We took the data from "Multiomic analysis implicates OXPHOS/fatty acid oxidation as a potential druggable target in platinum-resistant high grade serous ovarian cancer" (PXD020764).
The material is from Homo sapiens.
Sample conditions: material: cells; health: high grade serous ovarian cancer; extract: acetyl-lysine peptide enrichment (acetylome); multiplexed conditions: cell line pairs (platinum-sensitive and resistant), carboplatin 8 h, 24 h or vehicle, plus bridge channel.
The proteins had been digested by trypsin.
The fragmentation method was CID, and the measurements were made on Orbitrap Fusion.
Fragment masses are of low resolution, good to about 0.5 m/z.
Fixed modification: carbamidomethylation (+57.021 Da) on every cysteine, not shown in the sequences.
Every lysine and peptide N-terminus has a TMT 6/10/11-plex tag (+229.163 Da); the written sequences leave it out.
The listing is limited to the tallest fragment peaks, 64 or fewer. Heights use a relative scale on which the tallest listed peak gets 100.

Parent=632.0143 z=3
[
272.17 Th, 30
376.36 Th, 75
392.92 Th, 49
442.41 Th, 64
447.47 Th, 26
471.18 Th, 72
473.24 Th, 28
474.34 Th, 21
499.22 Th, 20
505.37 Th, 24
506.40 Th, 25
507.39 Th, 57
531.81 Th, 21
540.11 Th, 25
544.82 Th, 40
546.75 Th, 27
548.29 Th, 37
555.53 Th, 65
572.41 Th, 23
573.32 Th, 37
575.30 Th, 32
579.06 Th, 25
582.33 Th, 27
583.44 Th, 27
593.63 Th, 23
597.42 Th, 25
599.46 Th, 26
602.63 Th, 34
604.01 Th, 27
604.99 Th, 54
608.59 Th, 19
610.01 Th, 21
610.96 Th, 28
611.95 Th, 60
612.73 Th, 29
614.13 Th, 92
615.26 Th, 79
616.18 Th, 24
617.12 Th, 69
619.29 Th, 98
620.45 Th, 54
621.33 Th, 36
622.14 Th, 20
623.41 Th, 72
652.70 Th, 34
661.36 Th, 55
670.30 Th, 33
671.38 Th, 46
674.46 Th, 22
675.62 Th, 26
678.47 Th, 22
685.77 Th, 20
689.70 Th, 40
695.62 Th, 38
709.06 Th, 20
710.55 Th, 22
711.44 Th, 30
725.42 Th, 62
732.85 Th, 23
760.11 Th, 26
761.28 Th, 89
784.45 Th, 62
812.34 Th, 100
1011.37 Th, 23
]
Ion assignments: 272.17 (y2); 1011.37 (y9); 506.40 (y9^2); 555.53 (y10^2); 671.38 (b5); 784.45 (b6); 471.18 (b8^2); 675.62 (b11^2); 732.85 (b12^2); 761.28 (b13^2); 812.34 (b14^2)
Suggested sequence: GISALIVGFDFDGTPR
Estimated confidence: favoured
Also possible: none close